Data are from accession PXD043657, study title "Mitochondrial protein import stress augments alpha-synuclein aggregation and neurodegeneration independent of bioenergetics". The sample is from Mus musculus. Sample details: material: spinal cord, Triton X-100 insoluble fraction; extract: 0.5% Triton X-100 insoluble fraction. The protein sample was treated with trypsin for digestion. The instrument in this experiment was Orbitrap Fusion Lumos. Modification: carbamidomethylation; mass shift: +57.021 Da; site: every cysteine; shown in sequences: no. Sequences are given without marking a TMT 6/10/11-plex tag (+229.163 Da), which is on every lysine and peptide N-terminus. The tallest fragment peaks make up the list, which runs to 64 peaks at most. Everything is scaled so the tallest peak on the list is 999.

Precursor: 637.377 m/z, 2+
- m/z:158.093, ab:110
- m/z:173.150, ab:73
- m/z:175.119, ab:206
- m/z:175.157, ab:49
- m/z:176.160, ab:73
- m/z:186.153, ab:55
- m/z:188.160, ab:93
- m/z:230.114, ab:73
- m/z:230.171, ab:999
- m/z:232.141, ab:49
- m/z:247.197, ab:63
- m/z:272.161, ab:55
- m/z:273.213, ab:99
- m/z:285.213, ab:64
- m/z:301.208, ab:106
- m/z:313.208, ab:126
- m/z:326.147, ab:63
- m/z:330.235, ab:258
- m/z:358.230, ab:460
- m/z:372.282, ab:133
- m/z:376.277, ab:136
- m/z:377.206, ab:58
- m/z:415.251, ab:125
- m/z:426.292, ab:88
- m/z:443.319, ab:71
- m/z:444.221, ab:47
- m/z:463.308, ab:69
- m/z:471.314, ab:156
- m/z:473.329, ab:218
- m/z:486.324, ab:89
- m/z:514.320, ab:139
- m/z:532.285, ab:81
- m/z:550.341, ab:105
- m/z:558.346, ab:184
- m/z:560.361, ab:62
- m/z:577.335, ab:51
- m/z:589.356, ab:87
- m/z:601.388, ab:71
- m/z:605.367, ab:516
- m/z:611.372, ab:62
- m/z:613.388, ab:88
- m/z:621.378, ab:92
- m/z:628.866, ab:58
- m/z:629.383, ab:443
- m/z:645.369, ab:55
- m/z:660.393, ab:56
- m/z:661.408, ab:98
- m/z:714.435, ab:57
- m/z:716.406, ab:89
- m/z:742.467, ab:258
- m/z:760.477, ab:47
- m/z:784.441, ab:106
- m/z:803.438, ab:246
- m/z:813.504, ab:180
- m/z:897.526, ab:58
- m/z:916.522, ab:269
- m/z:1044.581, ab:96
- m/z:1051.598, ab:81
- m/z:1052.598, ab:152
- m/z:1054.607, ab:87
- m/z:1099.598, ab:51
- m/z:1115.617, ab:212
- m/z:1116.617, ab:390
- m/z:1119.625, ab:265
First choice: QISAIATQGR
Match probability: 99%
Other possibilities: n/a
PTMs: only the fixed ones
Chemical formula: C51[13C]4H97N16[15N]O17
Calculated monoisotopic mass: 1272.7353 Da
Matched intensity: 49%
Protein's organism: Mus musculus
Neutral mass: 1272.739 Da
Residues the ladder does not order: T7-Q8
Fragment annotation: y1 175.119, y2 232.141, y5 532.285, y6 645.369, y7 716.406, y8 803.438, y9 916.522, b1 358.230, b2 471.314, b3 558.346, b4 629.383, b5 742.467, b6 813.504, y1-NH3 158.093, y4-NH3 444.221, b4-H2O 611.372, b7-NH3 897.526, a1 330.235, a2 443.319, a4 601.388, parent-NH3++ 628.866, internal ISA 272.161, tag ion 230.171
Further peaks fit a co-eluting peptide: ANVVTSPK (2+), giving y1 376.277, b2 415.251, y2 473.329, b3 514.320, y3 560.361, b4 613.388, y4 661.408, b5 714.435, y5 760.477